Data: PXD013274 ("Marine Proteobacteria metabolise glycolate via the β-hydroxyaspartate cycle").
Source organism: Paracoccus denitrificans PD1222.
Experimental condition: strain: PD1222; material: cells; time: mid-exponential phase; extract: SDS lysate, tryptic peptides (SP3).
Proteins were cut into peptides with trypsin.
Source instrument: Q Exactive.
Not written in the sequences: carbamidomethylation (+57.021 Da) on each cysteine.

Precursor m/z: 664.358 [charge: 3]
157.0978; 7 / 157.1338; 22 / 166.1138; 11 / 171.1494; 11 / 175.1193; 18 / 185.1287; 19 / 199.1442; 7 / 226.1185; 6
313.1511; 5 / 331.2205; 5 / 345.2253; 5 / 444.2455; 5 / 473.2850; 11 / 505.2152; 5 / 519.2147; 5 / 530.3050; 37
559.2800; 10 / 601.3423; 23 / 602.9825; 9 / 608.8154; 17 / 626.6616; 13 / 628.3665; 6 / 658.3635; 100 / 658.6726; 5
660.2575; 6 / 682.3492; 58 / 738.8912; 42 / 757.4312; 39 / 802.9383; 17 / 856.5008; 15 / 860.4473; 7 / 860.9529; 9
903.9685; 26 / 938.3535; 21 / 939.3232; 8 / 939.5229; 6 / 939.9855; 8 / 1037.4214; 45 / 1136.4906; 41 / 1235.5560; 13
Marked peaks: [(157.0978, "internal-VG"), (157.1338, "a2"), (166.1138, "y2++"), (175.1193, "y1"), (185.1287, "b2"), (331.2205, "y2"), (444.2455, "internal-SDKL"), (559.2800, "y10++"), (602.9825, "y16+++"), (608.8154, "y11++"), (626.6616, "y17+++"), (628.3665, "b6"), (682.3492, "y12++"), (738.8912, "y13++"), (757.4312, "b7-H2O"), (802.9383, "y14++"), (856.5008, "b8-H2O"), (860.4473, "y15++"), (860.9529, "y15++ M+1"), (903.9685, "y16++")]
Top candidate: LASDKLFVAANNMVGERR (99%)
Molecular formula: C85H143N27O26S
Theoretical neutral mass: 1990.0418 Da
Share of listed intensity explained: 49%
Backbone bonds with an ion: 10 of 17
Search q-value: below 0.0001
Residues the ladder does not order: A9-E16
Further peaks fit a co-eluting peptide: YETHEYDVVVVGAGGAGLR (3+, m/z 664.67): y3 345.2253, y5 473.2850, y6 530.3050, y7 601.3423, y8 658.3635, b7 938.3535, b8 1037.4214, b9 1136.4906, b10 1235.5560